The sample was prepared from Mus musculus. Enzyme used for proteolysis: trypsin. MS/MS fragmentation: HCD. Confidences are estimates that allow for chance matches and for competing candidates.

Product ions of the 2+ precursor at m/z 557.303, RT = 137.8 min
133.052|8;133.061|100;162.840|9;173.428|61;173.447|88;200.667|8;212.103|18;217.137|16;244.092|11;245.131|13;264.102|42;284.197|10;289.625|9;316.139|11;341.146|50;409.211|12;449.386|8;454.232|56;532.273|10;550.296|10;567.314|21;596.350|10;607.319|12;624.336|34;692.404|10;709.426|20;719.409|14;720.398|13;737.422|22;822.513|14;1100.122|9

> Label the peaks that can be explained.
y1 = 133.061 | y2 = 264.102 | b3 = 284.197 | b6 = 624.336 | b7 = 737.422 | b7-H2O = 719.409 | b7-NH3 = 720.398 | a7 = 709.426 | PNE internal = 341.146 | LPNE internal = 454.232 | PNELL internal = 567.314

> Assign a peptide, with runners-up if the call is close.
{"LGLPNELLMN": "99%"}

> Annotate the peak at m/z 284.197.
Peak at m/z 284.197, assigned b3: the first 3 residues (LGL), charge 1+.

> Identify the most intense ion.
For m/z 133.061, the assignment is y1: the last residue (N), charge 1+.

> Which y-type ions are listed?
y1 and y2.